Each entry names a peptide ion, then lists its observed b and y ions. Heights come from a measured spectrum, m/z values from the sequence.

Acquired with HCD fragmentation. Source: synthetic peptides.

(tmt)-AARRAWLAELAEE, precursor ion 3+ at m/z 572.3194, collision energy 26
(719.928,1000) [b11++],
(784.449,837) [b12++],
(148.060,531) [y1],
(684.409,367) [b10++],
(627.867,347) [b9++],
(277.103,143) [y2],
(348.140,61) [y3],
(563.346,61) [b8++],
(378.246,41) [b5++],
(471.285,41) [b6++],
(527.827,41) [b7++],
(342.727,20) [b4++],
(461.224,20) [y4]

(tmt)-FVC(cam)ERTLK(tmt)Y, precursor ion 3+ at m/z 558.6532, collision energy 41
(476.307,1000) [b2],
(539.339,980) [y2],
(377.239,940) [b1],
(753.471,670) [y4],
(636.338,620) [b3],
(652.423,520) [y3],
(765.380,460) [b4],
(649.360,220) [y8++],
(461.244,210) [b5++],
(455.290,170) [y5++],
(1198.645,170) [y7],
(1135.613,110) [b7],
(568.310,100) [b7++],
(182.081,80) [y1],
(599.826,80) [y7++],
(511.768,70) [b6++],
(519.811,50) [y6++]

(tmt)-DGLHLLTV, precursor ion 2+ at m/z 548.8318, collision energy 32
(326.684,1000) [b4++],
(383.226,720) [b5++],
(439.768,200) [b6++],
(652.362,180) [b4],
(515.303,120) [b3],
(490.292,80) [b7++],
(219.134,70) [y2],
(110.071,60) [Imm-H],
(765.446,50) [b5],
(332.218,10) [y3],
(878.530,10) [b6]

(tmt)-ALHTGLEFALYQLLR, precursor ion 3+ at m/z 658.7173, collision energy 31
(476.277,1000) [b7++],
(355.213,580) [b5++],
(549.811,400) [b8++],
(411.755,380) [b6++],
(585.329,380) [b9++],
(692.409,240) [y5],
(326.703,220) [b4++],
(876.530,190) [y7],
(276.179,180) [b3++],
(805.493,180) [y6],
(551.350,160) [b3],
(1023.599,150) [y8],
(414.291,130) [b2],
(529.346,130) [y4],
(175.119,110) [y1],
(346.708,110) [y5++],
(401.287,70) [y3],
(641.871,70) [b10++],
(1152.641,70) [y9],
(288.203,60) [y2],
(403.250,30) [y6++],
(576.824,30) [y9++],
(652.398,30) [b4],
(709.419,30) [b5],
(301.207,20) [b1],
(822.503,20) [b6],
(951.546,20) [b7],
(633.366,10) [y10++],
(723.403,10) [b11++],
(787.432,10) [b12++],
(1322.747,10) [y11]

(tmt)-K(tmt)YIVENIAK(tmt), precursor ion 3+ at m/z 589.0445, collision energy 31
(603.368,1000) [b6++],
(447.313,730) [y2],
(546.347,630) [b5++],
(432.291,590) [b3++],
(659.910,500) [b7++],
(481.826,430) [b4++],
(674.440,390) [y4],
(803.482,360) [y5],
(902.551,320) [y6],
(375.749,220) [b2++],
(560.397,190) [y3],
(376.276,170) [y1],
(695.429,150) [b8++],
(863.576,80) [b3],
(1205.729,80) [b6],
(294.218,70) [b1++],
(962.644,60) [b4],
(1091.687,60) [b5],
(1015.635,50) [y7],
(587.428,40) [b1],
(1178.698,40) [y8],
(750.491,30) [b2],
(1318.813,30) [b7]